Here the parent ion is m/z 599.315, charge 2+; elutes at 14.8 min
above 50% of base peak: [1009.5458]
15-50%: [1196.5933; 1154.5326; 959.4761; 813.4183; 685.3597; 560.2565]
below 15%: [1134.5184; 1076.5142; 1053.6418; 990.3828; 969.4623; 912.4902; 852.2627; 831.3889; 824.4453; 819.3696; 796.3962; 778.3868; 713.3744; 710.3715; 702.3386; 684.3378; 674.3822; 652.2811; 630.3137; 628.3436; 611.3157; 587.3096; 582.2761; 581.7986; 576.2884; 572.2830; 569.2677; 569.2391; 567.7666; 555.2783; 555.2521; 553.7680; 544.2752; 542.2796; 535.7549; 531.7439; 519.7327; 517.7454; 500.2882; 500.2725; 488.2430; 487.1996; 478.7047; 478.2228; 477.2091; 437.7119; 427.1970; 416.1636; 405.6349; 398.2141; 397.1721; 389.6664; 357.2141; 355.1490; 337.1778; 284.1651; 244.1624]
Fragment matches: 244.1624 -> y2+ +PK | 500.2882 -> y6+ | 628.3436 -> y7+ +Q | 685.3597 -> y8+ +G | 813.4183 -> y9+ +Q | 912.4902 -> y10+ +V | 1009.5458 -> y11+ +P | 284.1651 -> y3-NH3+ | 611.3157 -> y7-NH3+ | 796.3962 -> y9-NH3+
Top hit: TSPVQGQGAAGPK, probability 99%
Formula: C50H84N16O18; Share of listed intensity explained: 36%; Cleavages seen: 7 of 12; Protein: ABC transporter ATP-binding protein (CCNA_01985, A0A0H3CAU5); Residues: 54-66; Species: Caulobacter vibrioides; Neutral mass: 1196.615 Da; Residues the ladder does not order: T1-S2, G8-G11, P12-K13

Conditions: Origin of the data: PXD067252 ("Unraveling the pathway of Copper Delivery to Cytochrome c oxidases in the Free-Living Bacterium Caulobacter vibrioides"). Sample species: Caulobacter vibrioides NA1000. The digestion used trypsin. Mass spectrometer used: timsTOF Pro.